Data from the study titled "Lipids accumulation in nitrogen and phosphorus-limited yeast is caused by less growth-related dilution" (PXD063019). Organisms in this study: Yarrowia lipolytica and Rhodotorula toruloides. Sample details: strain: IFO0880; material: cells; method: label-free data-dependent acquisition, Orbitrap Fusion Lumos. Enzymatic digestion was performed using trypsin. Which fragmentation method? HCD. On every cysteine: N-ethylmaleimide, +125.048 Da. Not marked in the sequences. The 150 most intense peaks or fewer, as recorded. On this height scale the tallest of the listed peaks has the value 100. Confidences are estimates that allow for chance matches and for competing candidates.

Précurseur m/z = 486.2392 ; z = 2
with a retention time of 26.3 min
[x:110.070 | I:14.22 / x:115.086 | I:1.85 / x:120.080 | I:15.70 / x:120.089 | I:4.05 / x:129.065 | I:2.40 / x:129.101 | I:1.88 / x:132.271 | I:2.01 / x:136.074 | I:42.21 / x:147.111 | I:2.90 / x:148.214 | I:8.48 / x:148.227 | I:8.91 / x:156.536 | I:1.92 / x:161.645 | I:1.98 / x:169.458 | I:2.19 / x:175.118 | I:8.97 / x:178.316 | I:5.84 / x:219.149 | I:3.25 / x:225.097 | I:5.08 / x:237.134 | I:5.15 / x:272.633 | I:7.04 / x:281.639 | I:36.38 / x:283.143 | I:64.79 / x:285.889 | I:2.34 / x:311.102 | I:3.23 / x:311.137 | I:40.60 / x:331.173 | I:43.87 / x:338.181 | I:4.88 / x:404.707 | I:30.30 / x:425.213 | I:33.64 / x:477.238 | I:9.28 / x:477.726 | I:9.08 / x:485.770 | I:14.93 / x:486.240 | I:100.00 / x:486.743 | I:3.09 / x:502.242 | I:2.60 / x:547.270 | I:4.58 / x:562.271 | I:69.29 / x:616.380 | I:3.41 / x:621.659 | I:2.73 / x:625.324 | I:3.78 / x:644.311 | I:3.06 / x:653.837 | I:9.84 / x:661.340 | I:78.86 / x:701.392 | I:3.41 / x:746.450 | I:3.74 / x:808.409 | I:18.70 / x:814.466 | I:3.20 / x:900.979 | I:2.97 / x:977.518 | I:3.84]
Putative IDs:
1) YFVHSYR [very high, 99%]
Error: -2.3 ppm | Share of listed intensity explained: 86% | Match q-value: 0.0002 | Termini: one end was not made by the enzyme | Order not fixed by the main ion series: none
Fragment ions:
110.070,imm H
120.080,imm F
136.074,imm Y
175.118,y1
225.097,int. HS
237.134,int. VH
272.633,y4-18(2+)
281.639,y4(2+)
283.143,a2
311.137,b2
331.173,y5(2+)
338.181,y2
404.707,y6(2+)
425.213,y3
477.238,prec-18(2+)
477.726,prec-17(2+)
486.240,prec(2+)
486.743,prec(2+) M+1
547.270,b4
562.271,y4
644.311,y5-17
661.340,y5
808.409,y6